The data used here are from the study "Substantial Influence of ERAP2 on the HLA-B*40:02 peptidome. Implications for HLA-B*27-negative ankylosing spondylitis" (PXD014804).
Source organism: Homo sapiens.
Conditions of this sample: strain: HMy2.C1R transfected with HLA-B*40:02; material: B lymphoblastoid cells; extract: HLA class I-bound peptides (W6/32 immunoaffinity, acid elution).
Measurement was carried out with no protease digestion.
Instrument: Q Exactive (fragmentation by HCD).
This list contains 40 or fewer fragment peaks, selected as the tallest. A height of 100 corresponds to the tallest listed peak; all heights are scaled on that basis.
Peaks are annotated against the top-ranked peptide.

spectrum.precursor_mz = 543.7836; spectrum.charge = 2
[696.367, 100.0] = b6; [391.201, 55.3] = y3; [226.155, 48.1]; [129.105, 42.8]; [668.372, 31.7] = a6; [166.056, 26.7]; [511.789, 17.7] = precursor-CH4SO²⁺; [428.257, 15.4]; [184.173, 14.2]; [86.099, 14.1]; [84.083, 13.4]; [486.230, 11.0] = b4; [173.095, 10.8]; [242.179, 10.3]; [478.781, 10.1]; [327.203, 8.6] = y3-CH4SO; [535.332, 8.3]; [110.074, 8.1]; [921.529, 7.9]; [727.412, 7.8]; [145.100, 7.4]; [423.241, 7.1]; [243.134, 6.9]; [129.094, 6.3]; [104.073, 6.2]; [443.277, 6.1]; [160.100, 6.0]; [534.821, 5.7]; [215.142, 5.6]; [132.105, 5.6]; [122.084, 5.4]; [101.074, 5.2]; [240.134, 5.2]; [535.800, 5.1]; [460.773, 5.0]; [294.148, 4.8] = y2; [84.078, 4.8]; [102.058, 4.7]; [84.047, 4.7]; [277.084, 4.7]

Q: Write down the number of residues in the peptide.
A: 9 residues.

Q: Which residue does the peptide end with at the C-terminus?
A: M, that is, methionine.

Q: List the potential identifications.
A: REAEPIPKM[Oxidation] (99%)

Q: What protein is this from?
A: Triple functional domain protein (TRIO, O75962), residues 2404 to 2412.

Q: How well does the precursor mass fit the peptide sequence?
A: m/z calculated: 543.7842. Resulting error: -1.2 ppm.

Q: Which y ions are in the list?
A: y2 and y3.